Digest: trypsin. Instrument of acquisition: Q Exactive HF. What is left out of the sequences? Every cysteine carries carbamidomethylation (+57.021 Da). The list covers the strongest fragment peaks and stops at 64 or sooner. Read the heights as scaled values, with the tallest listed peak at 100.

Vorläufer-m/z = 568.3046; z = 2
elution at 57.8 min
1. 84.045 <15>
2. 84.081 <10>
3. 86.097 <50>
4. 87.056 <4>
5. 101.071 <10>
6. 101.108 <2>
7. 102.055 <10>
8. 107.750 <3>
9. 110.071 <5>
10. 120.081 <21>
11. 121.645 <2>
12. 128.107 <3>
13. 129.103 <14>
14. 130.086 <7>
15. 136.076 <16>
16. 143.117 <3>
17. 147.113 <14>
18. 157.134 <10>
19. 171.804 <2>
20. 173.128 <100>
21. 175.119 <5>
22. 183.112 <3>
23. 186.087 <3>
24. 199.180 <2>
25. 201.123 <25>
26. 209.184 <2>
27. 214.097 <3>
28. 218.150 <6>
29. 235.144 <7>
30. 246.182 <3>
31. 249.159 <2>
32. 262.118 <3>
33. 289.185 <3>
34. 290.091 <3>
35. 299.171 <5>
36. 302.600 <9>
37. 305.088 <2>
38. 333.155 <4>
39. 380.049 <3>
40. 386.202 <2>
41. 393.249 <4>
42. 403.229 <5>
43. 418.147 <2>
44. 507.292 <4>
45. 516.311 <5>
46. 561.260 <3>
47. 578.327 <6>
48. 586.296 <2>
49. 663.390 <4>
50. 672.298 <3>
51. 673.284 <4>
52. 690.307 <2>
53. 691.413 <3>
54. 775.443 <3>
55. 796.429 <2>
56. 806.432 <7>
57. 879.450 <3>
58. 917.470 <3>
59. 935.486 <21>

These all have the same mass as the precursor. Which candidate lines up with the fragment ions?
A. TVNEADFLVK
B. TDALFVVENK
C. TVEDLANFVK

It's C: TVEDLANFVK. Compare the matched b and y ions: 4 for A, 1 for B and 9 for C.

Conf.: very strong
Peak assignments: {"imm E-H2O": 84.045, "imm K-NH3": 84.081, "imm L/I": 86.097, "imm N": 87.056, "imm K": 101.108, "imm E": 102.055, "imm F": 120.081, "y1-H2O": 129.103, "y1-NH3": 130.086, "y1": 147.113, "a2": 173.128, "b2-H2O": 183.112, "int(AN)": 186.087, "b2": 201.123, "y2": 246.182, "int(NF)": 262.118, "int(LAN)": 299.171, "int(ANF)": 333.155, "y3": 393.249, "y4": 507.292, "y5": 578.327, "y6": 691.413, "y7": 806.432, "y8-H2O": 917.470, "y8": 935.486}